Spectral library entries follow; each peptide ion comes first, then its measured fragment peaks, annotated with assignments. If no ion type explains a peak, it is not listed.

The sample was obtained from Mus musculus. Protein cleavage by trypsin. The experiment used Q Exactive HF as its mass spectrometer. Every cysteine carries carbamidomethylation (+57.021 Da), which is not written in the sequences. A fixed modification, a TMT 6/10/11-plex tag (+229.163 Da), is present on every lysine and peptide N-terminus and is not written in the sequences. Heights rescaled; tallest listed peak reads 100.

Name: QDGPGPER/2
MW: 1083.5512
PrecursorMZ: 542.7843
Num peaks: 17
101.072 1 immonium Q
102.055 1 immonium E
112.087 6 immonium R-NH3
158.093 9 y1-NH3
175.119 28 y1
230.170 100 cleaved tag
304.160 1 y2
330.234 3 a1
358.229 4 b1
384.188 4 y3-NH3
473.255 11 b2
530.277 5 b3
555.291 1 y5
595.277 4 y6-NH3
612.311 21 y6
656.358 1 a5
684.349 5 b5
Probability correct: 0.99